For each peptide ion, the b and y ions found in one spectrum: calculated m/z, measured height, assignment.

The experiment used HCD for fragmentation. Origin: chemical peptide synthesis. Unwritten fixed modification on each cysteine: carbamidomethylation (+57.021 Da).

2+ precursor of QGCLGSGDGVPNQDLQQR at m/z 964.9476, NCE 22
m/z 175.119, intensità 5.0 (y1)
m/z 303.178, intensità 4.0 (y2)
m/z 346.118, intensità 6.0 (b3)
m/z 431.236, intensità 5.0 (y3)
m/z 459.202, intensità 4.0 (b4)
m/z 544.320, intensità 6.0 (y4)
m/z 659.347, intensità 2.0 (y5)
m/z 775.304, intensità 6.0 (b8)
m/z 787.406, intensità 2.0 (y6)
m/z 931.394, intensità 28.0 (b10)
m/z 998.501, intensità 100.0 (y8)
m/z 1154.591, intensità 11.0 (y10)
m/z 1269.618, intensità 2.0 (y11)
m/z 1326.640, intensità 6.0 (y12)
m/z 1413.672, intensità 5.0 (y13)
m/z 1470.693, intensità 7.0 (y14)
m/z 1498.659, intensità 1.0 (b15)
m/z 1583.777, intensità 2.0 (y15)

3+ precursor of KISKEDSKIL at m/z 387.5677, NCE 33
m/z 132.102, intensità 100.0 (y1)
m/z 187.144, intensità 6.2 (y3(2+))
m/z 242.186, intensità 18.7 (b2)
m/z 245.186, intensità 25.0 (y2)
m/z 329.218, intensità 25.0 (b3)
m/z 351.195, intensità 6.2 (b6(2+))
m/z 373.281, intensità 6.2 (y3)
m/z 394.711, intensità 18.7 (b7(2+))
m/z 416.742, intensità 18.7 (y7(2+))
m/z 458.759, intensità 18.7 (b8(2+))
m/z 460.258, intensità 18.7 (y8(2+))
m/z 516.800, intensità 6.2 (y9(2+))
m/z 701.383, intensità 18.7 (b6)
m/z 704.383, intensità 18.7 (y6)
m/z 788.415, intensità 81.2 (b7)
m/z 832.477, intensità 12.5 (y7)
m/z 916.510, intensità 12.5 (b8)
m/z 919.509, intensità 18.7 (y8)

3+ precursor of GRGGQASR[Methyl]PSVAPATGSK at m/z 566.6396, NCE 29
m/z 147.113, intensità 36.0 (y1)
m/z 214.130, intensità 4.0 (b2)
m/z 234.145, intensità 24.0 (y2)
m/z 291.166, intensità 24.0 (y3)
m/z 392.214, intensità 18.0 (y4)
m/z 392.712, intensità 34.0 (b8(2+))
m/z 457.751, intensità 10.0 (y10(2+))
m/z 527.268, intensità 4.0 (b6)
m/z 534.289, intensità 11.0 (b11(2+))
m/z 569.807, intensità 76.0 (b12(2+))
m/z 621.844, intensità 4.0 (y13(2+))
m/z 631.341, intensità 11.0 (y7)
m/z 653.852, intensità 74.0 (b14(2+))
m/z 704.376, intensità 50.0 (b15(2+))
m/z 732.887, intensità 94.0 (b16(2+))
m/z 742.894, intensità 39.0 (y16(2+))
m/z 776.403, intensità 100.0 (b17(2+))
m/z 817.441, intensità 9.0 (y9)
m/z 914.494, intensità 20.0 (y10)

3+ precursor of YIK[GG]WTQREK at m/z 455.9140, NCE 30
m/z 147.113, intensità 5.0 (y1)
m/z 276.155, intensità 1.0 (y2)
m/z 277.155, intensità 8.0 (b2)
m/z 280.661, intensità 1.0 (y4(2+))
m/z 331.185, intensità 4.0 (y5(2+))
m/z 424.225, intensità 12.0 (y6(2+))
m/z 432.257, intensità 6.0 (y3)
m/z 519.293, intensità 5.0 (b3)
m/z 545.294, intensità 100.0 (y7(2+))
m/z 545.793, intensità 52.0 (b7(2+))
m/z 560.315, intensità 16.0 (y4)
m/z 601.836, intensità 38.0 (y8(2+))
m/z 661.363, intensità 32.0 (y5)
m/z 847.442, intensità 27.0 (y6)
m/z 1089.580, intensità 1.0 (y7)

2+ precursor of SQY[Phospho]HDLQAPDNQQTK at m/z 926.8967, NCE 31
m/z 147.113, intensità 4.0 (y1)
m/z 216.098, intensità 9.0 (b2)
m/z 248.160, intensità 16.0 (y2)
m/z 376.219, intensità 9.0 (y3)
m/z 459.128, intensità 15.0 (b3)
m/z 504.278, intensità 5.0 (y4)
m/z 596.186, intensità 14.0 (b4)
m/z 618.321, intensità 28.0 (y5)
m/z 697.837, intensità 15.0 (y12(2+))
m/z 711.213, intensità 44.0 (b5)
m/z 733.348, intensità 4.0 (y6)
m/z 739.291, intensità 5.0 (b12(2+))
m/z 803.320, intensità 2.0 (b13(2+))
m/z 819.351, intensità 17.0 (y13(2+))
m/z 824.297, intensità 34.0 (b6)
m/z 830.400, intensità 100.0 (y7)
m/z 853.844, intensità 5.0 (b14(2+))
m/z 901.437, intensità 57.0 (y8)
m/z 952.356, intensità 59.0 (b7)
m/z 1023.393, intensità 76.0 (b8)
m/z 1029.496, intensità 15.0 (y9)
m/z 1142.580, intensità 17.0 (y10)
m/z 1235.473, intensità 12.0 (b10)
m/z 1257.607, intensità 16.0 (y11)
m/z 1349.516, intensità 4.0 (b11)
m/z 1394.666, intensità 11.0 (y12)
m/z 1477.574, intensità 6.0 (b12)
m/z 1637.696, intensità 2.0 (y13)

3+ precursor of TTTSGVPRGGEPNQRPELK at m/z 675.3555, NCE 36
m/z 147.113, intensità 9.0 (y1)
m/z 203.103, intensità 16.0 (b2)
m/z 260.197, intensità 8.0 (y2)
m/z 486.292, intensità 2.0 (y4)
m/z 491.277, intensità 8.0 (y8(2+))
m/z 739.397, intensità 17.0 (y13(2+))
m/z 788.931, intensità 1.0 (y14(2+))
m/z 817.442, intensità 27.0 (y15(2+))
m/z 860.958, intensità 55.0 (y16(2+))
m/z 882.935, intensità 9.0 (b17(2+))
m/z 911.482, intensità 100.0 (y17(2+))
m/z 962.006, intensità 7.0 (y18(2+))
m/z 981.548, intensità 8.0 (y8)
m/z 1043.512, intensità 2.0 (b11)
m/z 1224.633, intensità 2.0 (y11)

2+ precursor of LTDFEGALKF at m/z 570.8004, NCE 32
m/z 166.086, intensità 14.0 (y1)
m/z 215.139, intensità 46.0 (b2)
m/z 294.181, intensità 54.0 (y2)
m/z 330.166, intensità 20.0 (b3)
m/z 406.221, intensità 1.0 (y7(2+))
m/z 407.265, intensità 20.0 (y3)
m/z 477.234, intensità 3.0 (b4)
m/z 478.302, intensità 7.0 (y4)
m/z 514.258, intensità 1.0 (y9(2+))
m/z 535.324, intensità 41.0 (y5)
m/z 606.277, intensità 3.0 (b5)
m/z 663.298, intensità 1.0 (b6)
m/z 664.366, intensità 28.0 (y6)
m/z 734.336, intensità 16.0 (b7)
m/z 811.435, intensità 42.0 (y7)
m/z 847.420, intensità 2.0 (b8)
m/z 926.462, intensità 100.0 (y8)
m/z 1027.510, intensità 69.0 (y9)

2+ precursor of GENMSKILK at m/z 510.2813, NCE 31
m/z 147.113, intensità 73.0 (y1)
m/z 187.071, intensità 75.0 (b2)
m/z 260.197, intensità 41.0 (y2)
m/z 301.114, intensità 46.0 (b3)
m/z 360.228, intensità 3.0 (y6(2+))
m/z 373.281, intensità 23.0 (y3)
m/z 417.249, intensità 70.0 (y7(2+))
m/z 432.155, intensità 6.0 (b4)
m/z 481.771, intensità 11.0 (y8(2+))
m/z 519.187, intensità 8.0 (b5)
m/z 588.408, intensità 98.0 (y5)
m/z 647.282, intensità 9.0 (b6)
m/z 719.448, intensità 55.0 (y6)
m/z 760.366, intensità 36.0 (b7)
m/z 833.491, intensità 100.0 (y7)
m/z 873.450, intensità 24.0 (b8)

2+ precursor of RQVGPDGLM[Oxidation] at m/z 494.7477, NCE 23
m/z 166.053, intensità 90.0 (y1)
m/z 279.137, intensità 7.0 (y2)
m/z 285.167, intensità 8.0 (b2)
m/z 336.159, intensità 7.0 (y3)
m/z 355.683, intensità 2.0 (b7(2+))
m/z 384.235, intensità 20.0 (b3)
m/z 412.225, intensità 5.0 (b8(2+))
m/z 441.257, intensità 10.0 (b4)
m/z 548.238, intensità 7.0 (y5)
m/z 605.260, intensità 18.0 (y6)
m/z 653.337, intensità 15.0 (b6)
m/z 704.328, intensità 7.0 (y7)
m/z 710.358, intensità 17.0 (b7)
m/z 823.442, intensità 100.0 (b8)